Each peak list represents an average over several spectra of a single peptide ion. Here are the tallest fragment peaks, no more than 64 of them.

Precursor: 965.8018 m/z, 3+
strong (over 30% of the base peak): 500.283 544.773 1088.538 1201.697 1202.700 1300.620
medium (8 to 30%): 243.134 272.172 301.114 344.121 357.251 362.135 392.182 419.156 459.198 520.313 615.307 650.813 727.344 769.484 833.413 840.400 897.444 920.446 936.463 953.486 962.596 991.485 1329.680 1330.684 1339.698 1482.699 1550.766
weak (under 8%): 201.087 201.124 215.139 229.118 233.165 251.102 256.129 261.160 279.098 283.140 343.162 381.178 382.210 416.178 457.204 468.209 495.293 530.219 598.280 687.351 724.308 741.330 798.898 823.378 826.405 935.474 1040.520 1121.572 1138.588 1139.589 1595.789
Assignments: 500.28: y4; 615.31: y5 +D; 833.41: y7 +FA; 920.45: y8 +S; 991.49: y9 +A; 1088.54: y10 +P; 544.77: y10++; 1300.62: y12 +PD; 650.81: y12++; 459.20: b4; 741.33: b7 +PGQ; 840.40: b8 +V; 953.49: b9 +I; 1040.52: b10 +S; 1139.59: b11 +V; 1482.70: b14 +NDN; 1595.79: b15 +I; 598.28: y5-NH3; 724.31: b7-NH3; 823.38: b8-NH3; 935.47: b9-H2O; 936.46: b9-NH3; 1121.57: b11-H2O; 201.12: internal-IS; 229.12: internal-VE; 256.13: internal-PAS; 283.14: internal-PGQ; 343.16: internal-DNI; 344.12: internal-NDN; 381.18: internal-PDPA; 382.21: internal-PGQV; 416.18: internal-SVND; 457.20: internal-NDNI; 468.21: internal-PDPAS; 495.29: internal-PGQVI
Best candidate: WGTNPGQVISVNDNIPDPASFADPVER, confident, 99%
Cleavages seen: 14 of 26
Protein: 3-isopropylmalate dehydratase large subunit (leuC, P0A6A6)

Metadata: The sample derives from Escherichia coli. Fragmentation: HCD.